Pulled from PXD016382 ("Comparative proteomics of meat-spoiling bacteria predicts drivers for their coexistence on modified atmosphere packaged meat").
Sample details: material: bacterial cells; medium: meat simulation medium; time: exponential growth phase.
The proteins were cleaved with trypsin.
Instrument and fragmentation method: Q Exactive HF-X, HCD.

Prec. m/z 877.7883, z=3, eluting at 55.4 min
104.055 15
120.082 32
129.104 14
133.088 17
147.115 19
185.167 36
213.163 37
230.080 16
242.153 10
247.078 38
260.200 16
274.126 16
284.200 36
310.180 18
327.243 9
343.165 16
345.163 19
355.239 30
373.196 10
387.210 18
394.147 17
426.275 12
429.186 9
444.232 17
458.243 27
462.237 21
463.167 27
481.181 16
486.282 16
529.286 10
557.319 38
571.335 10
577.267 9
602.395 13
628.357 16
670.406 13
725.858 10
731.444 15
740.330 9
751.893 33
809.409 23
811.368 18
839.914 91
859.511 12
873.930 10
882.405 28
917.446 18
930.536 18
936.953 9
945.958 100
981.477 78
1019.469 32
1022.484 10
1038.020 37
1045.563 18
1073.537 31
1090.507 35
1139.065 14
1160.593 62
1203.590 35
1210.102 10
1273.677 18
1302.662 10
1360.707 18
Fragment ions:
y4+: 462.237
y5+: 577.267
y6+: 740.330
y7+: 811.368
y8+: 882.405
y9+: 1019.469
y10+: 1090.507
y11+: 1203.590
y12+: 1302.662
y14++: 751.893
y15++: 809.409
y16++: 873.930
y17++: 917.446
y18++: 945.958
y19++: 981.477
y20++: 1038.020
y21++: 1073.537
y22++: 1139.065
y24++: 1210.102
b2+: 213.163
b3+: 284.200
b4+: 355.239
b5+: 486.282
b6+: 557.319
b7+: 670.406
y18-H2O++: 936.953
a2+: 185.167
a4+: 327.243
int(VAA): 242.153
int(AAM): 274.126
int(AAMA): 345.163
int(VAAM): 373.196
int(AMAL): 387.210
immonium M: 104.055
Candidates:
1. IVAAMALAGSEN[+0.9840]SLVLAHAAYDETGR (98%)
PTMs: deamidation on N12 | Calculated monoisotopic mass: 2630.3010 Da | Intensity explained: 58% | Bond coverage: 20 of 25 | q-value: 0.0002 | Protein match: Aldehyde-alcohol dehydrogenase (adhE, A0AB35G039) | Residues: 55-80 | Protein's organism: Leuconostoc gelidum | Measured neutral mass: 2630.343 Da | Order not shown by the fragments: I1-V2, S13-L14, E23-R26